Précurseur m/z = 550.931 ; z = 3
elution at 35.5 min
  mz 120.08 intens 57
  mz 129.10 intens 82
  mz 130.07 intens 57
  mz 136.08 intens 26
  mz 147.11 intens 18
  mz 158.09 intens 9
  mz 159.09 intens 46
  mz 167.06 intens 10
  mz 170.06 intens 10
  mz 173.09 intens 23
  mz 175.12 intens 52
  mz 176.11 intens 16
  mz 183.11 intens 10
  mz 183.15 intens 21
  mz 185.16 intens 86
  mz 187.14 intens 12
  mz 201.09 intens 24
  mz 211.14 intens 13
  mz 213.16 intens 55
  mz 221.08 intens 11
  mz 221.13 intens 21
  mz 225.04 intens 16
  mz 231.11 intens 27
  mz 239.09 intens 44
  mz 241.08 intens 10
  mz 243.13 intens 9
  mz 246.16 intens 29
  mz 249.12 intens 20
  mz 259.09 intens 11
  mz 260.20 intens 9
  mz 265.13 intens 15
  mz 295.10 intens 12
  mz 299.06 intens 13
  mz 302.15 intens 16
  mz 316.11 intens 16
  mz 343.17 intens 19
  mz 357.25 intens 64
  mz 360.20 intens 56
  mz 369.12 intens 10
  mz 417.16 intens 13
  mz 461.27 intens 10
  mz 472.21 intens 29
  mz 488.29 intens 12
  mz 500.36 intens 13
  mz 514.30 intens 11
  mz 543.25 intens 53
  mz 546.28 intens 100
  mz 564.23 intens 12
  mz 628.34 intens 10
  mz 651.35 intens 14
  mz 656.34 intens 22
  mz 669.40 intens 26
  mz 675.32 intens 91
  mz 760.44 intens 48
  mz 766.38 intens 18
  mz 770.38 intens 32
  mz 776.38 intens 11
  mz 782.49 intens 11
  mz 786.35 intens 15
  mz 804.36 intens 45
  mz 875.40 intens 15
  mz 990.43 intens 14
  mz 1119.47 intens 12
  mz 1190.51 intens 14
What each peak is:
* 175.12 = y1+ +R
* 246.16 = y2+ +A
* 360.20 = y3+ +N
* 546.28 = y4+ +W
* 675.32 = y5+ +E
* 804.36 = y6+ +E
* 875.40 = y7+ +A
* 990.43 = y8+ +D
* 1119.47 = y9+ +E
* 1190.51 = y10+ +A
* 213.16 = b2+ +IV
* 461.27 = b4+ +FT
* 776.38 = b7+ +AED
* 158.09 = y1-NH3+
* 343.17 = y3-NH3+
* 265.13 = y4-NH3++
* 786.35 = y6-H2O+
* 514.30 = b5-H2O+
* 185.16 = a2+
* 173.09 = int TA
* 201.09 = int AE
* 221.13 = int FT-CO
* 231.11 = int FT-H2O
* 241.08 = int EE-H2O
* 249.12 = int FT
* 259.09 = int EE
* 316.11 = int AED
* 417.16 = int TAED
* 120.08 = immonium F
* 159.09 = immonium W
Candidate sequences:
1. IVFTAEDAEEWNAR [0.99]
PTMs: none
Formula: C73H107N19O25
Theoretical neutral mass: 1649.7686 Da
Explained intensity: 54%
Backbone bonds with an ion: 11 of 13
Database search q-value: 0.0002
Neutral mass: 1649.771 Da
Order not shown by the fragments: I1-V2, F3-T4

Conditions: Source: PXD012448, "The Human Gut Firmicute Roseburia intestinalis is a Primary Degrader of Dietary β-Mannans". The sample originates from Roseburia intestinalis L1-82. Recorded for this sample: strain: L1-82; genome: PRJNA30005; medium: YCFA with 0.5% acetylated galactoglucomannan; time: mid-exponential phase. Peptides were produced with trypsin as the protease. How were the spectra acquired? On Q Exactive, using HCD.